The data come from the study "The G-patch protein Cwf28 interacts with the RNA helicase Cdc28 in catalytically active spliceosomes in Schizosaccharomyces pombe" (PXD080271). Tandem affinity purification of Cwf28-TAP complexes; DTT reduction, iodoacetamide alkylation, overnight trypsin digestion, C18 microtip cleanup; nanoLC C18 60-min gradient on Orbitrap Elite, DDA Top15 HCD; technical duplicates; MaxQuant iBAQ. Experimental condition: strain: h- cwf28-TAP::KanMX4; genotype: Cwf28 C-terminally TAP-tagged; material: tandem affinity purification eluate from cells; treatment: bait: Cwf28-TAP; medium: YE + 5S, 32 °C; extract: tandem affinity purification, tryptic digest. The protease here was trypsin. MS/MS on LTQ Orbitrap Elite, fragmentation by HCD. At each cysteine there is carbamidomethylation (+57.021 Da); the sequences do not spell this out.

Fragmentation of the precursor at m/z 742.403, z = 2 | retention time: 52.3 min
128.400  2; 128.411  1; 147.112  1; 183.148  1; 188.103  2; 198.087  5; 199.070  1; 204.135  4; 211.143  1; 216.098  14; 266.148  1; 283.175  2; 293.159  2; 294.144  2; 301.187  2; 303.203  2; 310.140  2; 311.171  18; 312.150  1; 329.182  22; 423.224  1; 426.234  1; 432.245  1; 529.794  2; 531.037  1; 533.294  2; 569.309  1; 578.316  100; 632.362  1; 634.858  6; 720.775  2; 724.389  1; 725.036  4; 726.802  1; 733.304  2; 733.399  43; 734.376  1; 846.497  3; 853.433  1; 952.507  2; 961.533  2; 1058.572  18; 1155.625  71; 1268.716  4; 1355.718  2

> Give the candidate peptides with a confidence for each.
QSLPPDLTVTEVGK
Reliability: confident
Alternatives: -

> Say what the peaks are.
{"y1": 147.11, "internal-LP-CO": 183.15, "a2": 188.10, "b2-H2O": 198.09, "b2-NH3": 199.07, "y2": 204.14, "internal-LP": 211.14, "b2": 216.10, "a3": 301.19, "y3": 303.20, "internal-PPD": 310.14, "b3-H2O": 311.17, "b3": 329.18, "internal-LPPD": 423.22, "b4": 426.23, "y4": 432.25, "y10++": 529.79, "y5": 533.29, "y11-H2O++": 569.31, "y11++": 578.32, "y6": 632.36, "y12++": 634.86, "b7-NH3": 734.38, "y8": 846.50, "y10": 1058.57, "y11": 1155.63, "y12": 1268.72}

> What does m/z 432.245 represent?
You are looking at y4 at m/z 432.245, which corresponds to the last 4 residues (EVGK), charge 1+.

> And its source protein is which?
Large ribosomal subunit protein eL38A (rpl3801, Q9USR7), residues 59 to 72.

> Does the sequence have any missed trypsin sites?
It has none.